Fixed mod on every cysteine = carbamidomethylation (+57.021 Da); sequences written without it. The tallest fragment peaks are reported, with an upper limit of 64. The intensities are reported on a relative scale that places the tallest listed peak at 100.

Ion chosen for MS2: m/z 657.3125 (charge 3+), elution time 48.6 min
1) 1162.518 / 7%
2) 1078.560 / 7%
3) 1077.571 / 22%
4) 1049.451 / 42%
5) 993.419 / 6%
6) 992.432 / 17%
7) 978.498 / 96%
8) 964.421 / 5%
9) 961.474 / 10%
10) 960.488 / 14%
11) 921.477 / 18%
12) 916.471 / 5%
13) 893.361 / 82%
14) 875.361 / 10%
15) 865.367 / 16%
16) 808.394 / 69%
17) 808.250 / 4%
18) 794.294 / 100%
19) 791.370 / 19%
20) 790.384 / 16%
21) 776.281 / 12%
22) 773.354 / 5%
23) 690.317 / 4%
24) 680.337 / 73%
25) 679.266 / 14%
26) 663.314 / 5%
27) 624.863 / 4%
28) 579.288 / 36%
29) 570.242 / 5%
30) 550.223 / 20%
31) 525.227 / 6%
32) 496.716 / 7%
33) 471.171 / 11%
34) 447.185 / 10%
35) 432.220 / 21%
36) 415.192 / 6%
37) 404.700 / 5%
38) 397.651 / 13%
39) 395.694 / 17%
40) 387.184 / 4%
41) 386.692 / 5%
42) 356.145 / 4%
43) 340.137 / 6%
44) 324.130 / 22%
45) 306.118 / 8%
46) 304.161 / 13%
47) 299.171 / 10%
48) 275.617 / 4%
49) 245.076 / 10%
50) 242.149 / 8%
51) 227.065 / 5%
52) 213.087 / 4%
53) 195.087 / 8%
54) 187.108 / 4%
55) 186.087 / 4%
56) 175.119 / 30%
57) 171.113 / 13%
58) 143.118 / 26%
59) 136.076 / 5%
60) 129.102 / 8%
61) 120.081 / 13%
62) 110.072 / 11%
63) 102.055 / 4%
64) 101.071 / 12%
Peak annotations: imm(Q) (101.071) | imm(E) (102.055) | imm(H) (110.072) | imm(F) (120.081) | internal GL-CO (143.118) | internal GL (171.113) | y1+ (175.119) | b2+ (195.087) | internal ED-H2O (227.065) | internal LQ (242.149) | internal ED (245.076) | b5++ (275.617) | internal GLQ (299.171) | y2+ (304.161) | b3-H2O+ (306.118) | b3+ (324.130) | b6++ (340.137) | internal EPE (356.145) | y6-H2O++ (395.694) | b7++ (397.651) | y6++ (404.700) | y3-NH3+ (415.192) | y3+ (432.220) | b8++ (447.185) | internal PEED (471.171) | b9++ (496.716) | b10++ (525.227) | b5+ (550.223) | internal PEEDV (570.242) | y4+ (579.288) | y5-NH3+ (663.314) | b6+ (679.266) | y5+ (680.337) | b7-H2O+ (776.281) | y6-H2O+ (790.384) | y6-NH3+ (791.370) | b7+ (794.294) | y6+ (808.394) | a8+ (865.367) | b8+ (893.361) | y7+ (921.477) | y8-H2O+ (960.488) | y8-NH3+ (961.474) | y8+ (978.498) | b9+ (992.432) | b10+ (1049.451) | y9+ (1077.571)
Suggested sequence: HGEPEEDVVGLQTFQER
Estimated confidence: 99%
Calculated monoisotopic mass: 1968.9177 Da
Error: -1.0 ppm
Backbone bonds with an ion: 14 of 16
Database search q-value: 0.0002
Taxon: Mus musculus
Neutral mass: 1968.916 Da

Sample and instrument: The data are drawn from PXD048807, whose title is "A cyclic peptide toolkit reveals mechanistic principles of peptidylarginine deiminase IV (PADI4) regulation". The biological source of the sample is Mus musculus. Recorded for this sample: strain: E14 mouse embryonic stem cells; material: cell lysate; genotype: stable expression of human PADI4; extract: cyclic peptide pull-down. Proteolytic enzyme: trypsin. For these measurements the instrument was Q Exactive and fragmentation was done by HCD.